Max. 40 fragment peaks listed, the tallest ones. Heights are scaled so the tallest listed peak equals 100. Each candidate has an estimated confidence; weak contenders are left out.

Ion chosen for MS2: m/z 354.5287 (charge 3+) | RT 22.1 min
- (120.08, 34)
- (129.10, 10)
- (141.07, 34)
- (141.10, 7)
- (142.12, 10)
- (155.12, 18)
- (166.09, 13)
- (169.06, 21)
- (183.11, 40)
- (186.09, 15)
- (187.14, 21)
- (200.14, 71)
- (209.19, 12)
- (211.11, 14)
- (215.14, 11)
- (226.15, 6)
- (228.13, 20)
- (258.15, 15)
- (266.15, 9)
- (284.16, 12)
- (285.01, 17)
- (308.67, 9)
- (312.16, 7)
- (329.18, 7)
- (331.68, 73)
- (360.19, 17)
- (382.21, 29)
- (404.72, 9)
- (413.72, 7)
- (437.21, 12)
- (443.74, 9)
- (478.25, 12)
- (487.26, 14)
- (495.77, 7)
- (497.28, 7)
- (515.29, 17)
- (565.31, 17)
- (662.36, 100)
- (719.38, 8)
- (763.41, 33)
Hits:
- ANITPKRDF, 99%
PTMs: none
Molecular formula: C47H76N14O14
Monoisotopic mass: 1060.5665 Da
Mass error: -2.1 ppm
Intensity explained: 63%
Backbone bonds with an ion: 7 of 8
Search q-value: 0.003
Observed mass: 1060.564 Da
Annotation: 120.08: Imm-F; 166.09: y1; 169.06: b2-NH3; 186.09: b2; 187.14: int IT-CO; 200.14: int NI-CO; 215.14: int IT; 226.15: int PK; 228.13: int NI; 329.18: int NIT; 331.68: y5^2; 382.21: y6^2; 437.21: y3; 487.26: y8-NH3^2; 495.77: y8^2; 497.28: int PKRD; 565.31: y4; 662.36: y5; 763.41: y6

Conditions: Biological source: Macrostomum lignano. The sample: strain: DV1; material: adhesive footprints. Peptides were produced with chymotrypsin as the protease. Run on Q Exactive, fragmented with HCD.